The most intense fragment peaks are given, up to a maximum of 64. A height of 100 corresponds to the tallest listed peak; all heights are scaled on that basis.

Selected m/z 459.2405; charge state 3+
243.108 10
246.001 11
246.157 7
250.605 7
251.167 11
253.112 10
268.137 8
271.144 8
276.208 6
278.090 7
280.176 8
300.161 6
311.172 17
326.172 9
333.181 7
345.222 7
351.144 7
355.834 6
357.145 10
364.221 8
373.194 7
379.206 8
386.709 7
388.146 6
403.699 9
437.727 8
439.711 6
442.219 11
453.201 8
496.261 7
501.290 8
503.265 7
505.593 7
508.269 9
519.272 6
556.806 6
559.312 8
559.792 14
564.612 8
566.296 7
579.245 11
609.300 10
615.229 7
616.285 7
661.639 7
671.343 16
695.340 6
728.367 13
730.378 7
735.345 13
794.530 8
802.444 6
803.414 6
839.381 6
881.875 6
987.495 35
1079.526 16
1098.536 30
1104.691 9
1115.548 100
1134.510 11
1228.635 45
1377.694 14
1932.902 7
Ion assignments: 251.167 (y4++) | 373.194 (y6++ +ED) | 987.495 (y8+ +NQ) | 1115.548 (y9+ +Q) | 1228.635 (y10+ +I) | 503.265 (b4+) | 300.161 (y5-NH3++) | 728.367 (y6-NH3+) | 1098.536 (y9-NH3+)
Suggested sequence: FIQNQEDGRLR
Chance of being right: 0.99
Formula: C58H94N20O19
Theoretical neutral mass: 1374.7004 Da
Error: -0.5 ppm
Intensity explained: 35%
From protein: Tyrosine-protein phosphatase 1 (PTP1, P25044)
Residues: 21-31
Protein's organism: Saccharomyces cerevisiae
Measured neutral mass: 1374.700 Da

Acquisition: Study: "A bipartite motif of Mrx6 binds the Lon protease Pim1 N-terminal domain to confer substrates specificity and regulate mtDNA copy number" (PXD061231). Taxonomy: Saccharomyces cerevisiae. Experimental condition: material: mitochondria. Cleaved with trypsin. Which instrument? impact II. Fragment peaks have been charge-reduced to 1+ wherever their charge could be determined.